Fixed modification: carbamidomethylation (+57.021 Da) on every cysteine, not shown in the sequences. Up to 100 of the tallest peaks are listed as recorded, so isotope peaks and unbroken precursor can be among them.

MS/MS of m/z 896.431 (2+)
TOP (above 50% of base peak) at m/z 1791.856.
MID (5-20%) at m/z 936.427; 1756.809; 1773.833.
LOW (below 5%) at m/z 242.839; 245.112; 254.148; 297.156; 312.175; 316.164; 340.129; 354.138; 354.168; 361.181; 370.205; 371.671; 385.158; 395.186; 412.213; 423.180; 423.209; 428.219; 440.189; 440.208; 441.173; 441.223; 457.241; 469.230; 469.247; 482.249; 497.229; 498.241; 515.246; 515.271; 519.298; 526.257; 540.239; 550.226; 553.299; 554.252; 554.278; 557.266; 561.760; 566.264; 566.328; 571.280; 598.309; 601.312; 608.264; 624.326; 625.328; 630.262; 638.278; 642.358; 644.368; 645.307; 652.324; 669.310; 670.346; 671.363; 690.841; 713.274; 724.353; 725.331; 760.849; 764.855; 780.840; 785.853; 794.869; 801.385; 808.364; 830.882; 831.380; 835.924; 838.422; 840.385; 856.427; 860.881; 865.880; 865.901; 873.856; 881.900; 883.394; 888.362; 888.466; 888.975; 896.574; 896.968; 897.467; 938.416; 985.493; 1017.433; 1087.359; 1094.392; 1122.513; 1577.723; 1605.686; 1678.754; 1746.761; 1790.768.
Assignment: LTGANGGVWGAYFGEHR (prob. 0.99)
Mods: none; Theoretical neutral mass: 1790.8489 Da; Matched intensity: 68%; Backbone bonds with an ion: 13 of 16; Protein's organism: Akkermansia muciniphila; Residues whose order the peaks leave open: G10-A11, H16-R17
Peaks accounted for:
- b3-H2O+, 254.148
- y2+, 312.175
- y3-H2O+, 423.209
- b5-NH3+, 440.208
- y3+, 441.223
- b5+, 457.241
- b6-NH3+, 497.229
- y4+, 498.241
- b7-NH3+, 554.252
- y9++, 561.760
- b7+, 571.280
- a8+, 642.358
- y5+, 645.307
- b8+, 670.346
- y13++, 725.331
- y14++, 760.849
- y15-NH3++, 780.840
- y6+, 808.364
- y16-H2O++, 830.882
- y16-NH3++, 831.380
- b9-H2O+, 838.422
- b9+, 856.427
- y8+, 936.427
- y9+, 1122.513
- y15+, 1577.723
- y16+, 1678.754
- precursor+, 1791.856

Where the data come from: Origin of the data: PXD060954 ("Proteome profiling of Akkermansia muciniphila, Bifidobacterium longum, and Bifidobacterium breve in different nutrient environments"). Origin (species): Akkermansia muciniphila ATCC BAA-835. Sample conditions: strain: ATCC BAA-835; treatment: monoculture; medium: BHI base medium; material: cell pellet; time: 24 h. Peptides were produced with trypsin as the protease. The data come from timsTOF Pro.